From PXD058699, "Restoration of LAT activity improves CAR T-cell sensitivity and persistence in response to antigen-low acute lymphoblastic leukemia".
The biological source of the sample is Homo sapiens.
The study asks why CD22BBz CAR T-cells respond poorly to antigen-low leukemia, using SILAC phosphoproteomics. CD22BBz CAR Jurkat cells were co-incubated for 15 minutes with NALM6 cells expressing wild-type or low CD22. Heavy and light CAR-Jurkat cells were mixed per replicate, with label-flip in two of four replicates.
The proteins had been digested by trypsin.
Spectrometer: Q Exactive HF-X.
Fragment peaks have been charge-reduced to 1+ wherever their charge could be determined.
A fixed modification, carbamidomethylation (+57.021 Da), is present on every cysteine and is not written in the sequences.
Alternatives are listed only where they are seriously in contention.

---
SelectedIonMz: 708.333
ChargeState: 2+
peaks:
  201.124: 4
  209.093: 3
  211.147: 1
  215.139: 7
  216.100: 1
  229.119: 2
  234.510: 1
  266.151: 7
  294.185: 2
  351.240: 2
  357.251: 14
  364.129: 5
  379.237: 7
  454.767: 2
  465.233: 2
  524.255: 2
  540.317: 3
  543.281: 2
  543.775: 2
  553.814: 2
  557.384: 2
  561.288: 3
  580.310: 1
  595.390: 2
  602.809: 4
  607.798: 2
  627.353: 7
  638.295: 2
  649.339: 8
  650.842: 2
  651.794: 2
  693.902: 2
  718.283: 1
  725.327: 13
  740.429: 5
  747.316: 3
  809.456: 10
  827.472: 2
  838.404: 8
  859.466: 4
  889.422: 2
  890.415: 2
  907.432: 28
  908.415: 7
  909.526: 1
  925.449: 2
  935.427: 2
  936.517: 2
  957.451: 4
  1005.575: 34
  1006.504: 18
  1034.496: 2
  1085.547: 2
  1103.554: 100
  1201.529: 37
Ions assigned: y3 +PIK (357.251); y4 +S[Phospho] (524.255); y5 +N (638.295); y6 +S (725.327); y7 +L (838.404); y10 +PVS[Phospho] (1201.529); y11++ +T (651.794); b2 +LT (215.139); y5-H3PO4 (540.317); y6-H3PO4 (627.353); y7-H3PO4 (740.429); y8-H3PO4 (907.432); y9-H3PO4 (1006.504); y10-H3PO4 (1103.554); y11-H3PO4++ (602.809); b3-H2O (294.185); int. LS (201.124); int. PI (211.147); int. PVS[Phospho] (364.129)
Best hit: LTPVS[Phospho]LSNS[Phospho]PIK 98%
Modified residues: phosphorylation on S5 and phosphorylation on S9
Chemical formula: C56H100N14O24P2
Calculated mass: 1414.6510 Da
Share of listed intensity explained: 66%
From protein: Transcriptional regulator ATRX (ATRX, P46100)
Location: 590-601
Taxon: Homo sapiens
Neutral mass: 1414.651 Da
Order taken from the database: P3-S5, P10-K12